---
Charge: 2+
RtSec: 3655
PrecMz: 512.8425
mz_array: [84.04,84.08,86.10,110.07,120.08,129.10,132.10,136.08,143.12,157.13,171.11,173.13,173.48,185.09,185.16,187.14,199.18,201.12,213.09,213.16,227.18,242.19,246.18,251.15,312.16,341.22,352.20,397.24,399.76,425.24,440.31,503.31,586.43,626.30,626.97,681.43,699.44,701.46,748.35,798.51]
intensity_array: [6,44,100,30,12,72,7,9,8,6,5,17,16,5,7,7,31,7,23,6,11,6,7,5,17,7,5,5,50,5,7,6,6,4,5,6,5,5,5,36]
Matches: {"LLPDVLKKV": "99%"}
Mods: none; Formula: C49H89N11O12; Error: +1.2 ppm; Matched intensity: 51%; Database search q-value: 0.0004; Protein match: Phospholipid-transporting ATPase IH (ATP11A, P98196); Location: 1087-1095; Residues whose order the peaks leave open: V5-K7, K8-V9
Explained peaks: 84.08 (immonium K-NH3), 86.10 (immonium L/I), 199.18 (a2), 227.18 (b2), 246.18 (y2), 312.16 (internal-PDV), 399.76 (y7^2), 425.24 (internal-LPDV), 586.43 (y5), 681.43 (internal-PDVLKK), 701.46 (y6), 798.51 (y7)

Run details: The sample analysed here came from Homo sapiens. Sample conditions: run type: fraction series; strain: SK-N-MC expressing HLA-A*02:01; material: cells; health: Ewing sarcoma; treatment: interferon gamma; dose: 100 IU/mL; time: 24 h; extract: HLA class I peptides (bb7.2 immunoprecipitation); fraction: 3. Protease: none. Instrument and fragmentation method: Orbitrap Fusion, HCD.